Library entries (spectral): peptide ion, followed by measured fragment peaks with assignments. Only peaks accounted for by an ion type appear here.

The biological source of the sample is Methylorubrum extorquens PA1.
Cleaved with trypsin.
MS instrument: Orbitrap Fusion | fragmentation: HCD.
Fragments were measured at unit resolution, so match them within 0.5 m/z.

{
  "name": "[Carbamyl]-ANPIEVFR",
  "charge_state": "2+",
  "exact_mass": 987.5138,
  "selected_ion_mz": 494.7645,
  "msms": [[115.13,17,"b1"],[175.07,6,"y1"],[211.24,13,"b2-H2O"],[229.12,16,"b2"],[322.21,14,"y2"],[326.21,5,"b3"],[380.75,100,"y6++"],[420.98,38,"y3"],[437.80,3,"y7++"],[439.17,4,"b4"],[532.38,13,"y4-H2O"],[550.24,67,"y4"],[551.20,10,"y4 isotope"],[663.42,30,"y5"],[664.44,7,"y5 isotope"],[742.48,3,"y6-H2O"],[760.52,66,"y6"],[761.62,16,"y6 isotope"],[857.50,3,"y7-NH3"],[874.54,4,"y7"]]
}
Probability: 85%

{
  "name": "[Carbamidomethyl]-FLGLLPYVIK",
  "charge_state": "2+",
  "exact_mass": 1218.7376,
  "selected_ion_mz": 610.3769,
  "msms": [[120.12,2,"immonium F"],[147.15,2,"y1"],[177.15,83,"a1"],[260.16,5,"y2"],[290.16,100,"a2"],[318.17,12,"b2"],[359.22,5,"y3"],[375.19,18,"b3"],[376.15,3,"b3 isotope"],[488.25,6,"b4"],[489.27,2,"b4 isotope"],[619.42,32,"y5"],[620.55,5,"y5 isotope"],[732.57,15,"y6"],[733.61,3,"y6 isotope"],[845.63,5,"y7"],[902.63,57,"y8"],[903.67,14,"y8 isotope"],[1015.75,6,"y9"],[1016.74,4,"y9 isotope"]]
}
Probability: 85%

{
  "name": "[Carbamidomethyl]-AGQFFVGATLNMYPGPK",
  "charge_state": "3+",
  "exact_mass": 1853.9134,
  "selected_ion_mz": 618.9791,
  "msms": [[120.16,28,"immonium F"],[129.24,19,"b1 or y1-H2O"],[186.16,17,"b2"],[226.13,15,"y2-H2O"],[244.19,18,"y2"],[286.19,16,"a3"],[301.20,17,"y3"],[314.15,38,"b3"],[398.23,100,"y4"],[461.31,25,"b4"],[561.28,45,"y5"],[591.29,18,"b5-NH3"],[608.30,31,"b5"],[690.27,14,"b6-NH3"],[692.53,33,"y6"],[764.52,16,"b7"],[806.42,58,"y7"],[807.50,21,"y7 isotope"],[919.54,29,"y8"]]
}
Probability: 85%

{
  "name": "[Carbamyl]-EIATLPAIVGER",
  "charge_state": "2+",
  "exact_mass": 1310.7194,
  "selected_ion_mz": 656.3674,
  "msms": [[173.02,23,"b1"],[175.10,8,"y1"],[268.10,18,"b2-H2O"],[286.10,24,"b2"],[339.17,5,"b3-H2O"],[357.16,10,"b3"],[361.25,5,"y3"],[440.18,43,"b4-H2O"],[441.02,7,"b4-H2O isotope"],[458.28,7,"b4"],[460.24,5,"y4"],[573.31,5,"y5"],[721.42,5,"b7-H2O"],[741.45,100,"y7"],[742.53,24,"y7 isotope"],[854.62,16,"y8"],[855.64,4,"y8 isotope"],[955.64,15,"y9"],[956.71,7,"y9 isotope"],[1026.63,12,"y10"]]
}
Probability: 85%